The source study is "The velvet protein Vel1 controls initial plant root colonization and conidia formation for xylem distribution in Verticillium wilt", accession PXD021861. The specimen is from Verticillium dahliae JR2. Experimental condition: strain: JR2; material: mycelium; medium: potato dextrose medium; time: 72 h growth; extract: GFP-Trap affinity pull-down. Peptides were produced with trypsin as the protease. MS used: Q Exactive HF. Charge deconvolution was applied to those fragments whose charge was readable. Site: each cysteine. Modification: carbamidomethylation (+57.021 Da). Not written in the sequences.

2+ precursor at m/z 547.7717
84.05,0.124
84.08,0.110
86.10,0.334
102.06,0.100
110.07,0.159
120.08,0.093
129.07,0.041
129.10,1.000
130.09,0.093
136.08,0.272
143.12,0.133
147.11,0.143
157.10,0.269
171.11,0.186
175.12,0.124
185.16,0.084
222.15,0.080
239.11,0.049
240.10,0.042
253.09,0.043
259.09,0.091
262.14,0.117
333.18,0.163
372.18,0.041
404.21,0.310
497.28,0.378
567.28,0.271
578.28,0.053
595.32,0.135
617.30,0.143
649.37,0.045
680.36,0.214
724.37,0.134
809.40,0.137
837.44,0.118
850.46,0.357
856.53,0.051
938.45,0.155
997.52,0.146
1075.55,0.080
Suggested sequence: GVEELYAADK, confident, 99%
PTMs: none
Calculated mass: 1093.5292 Da
Error: -0.3 ppm
Cleavages seen: 8 of 9
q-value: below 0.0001
Protein match: DUF431 domain-containing protein (BJF96_g7120, A0A2J8EJ39)
Species: Verticillium dahliae
Ions assigned: a2 at 129.10, Imm-L/I at 86.10, y4 at 404.21, Imm-Y at 136.08, y5 at 567.28, b2 at 157.10, y6 at 680.36, y3 at 333.18, y8 at 938.45, y1 at 147.11, y7 at 809.40, Imm-E-H2O at 84.05, y2 at 262.14, Imm-K-NH3 at 84.08, Imm-E at 102.06, y1-NH3 at 130.09, internal EE at 259.09, internal EEL at 372.18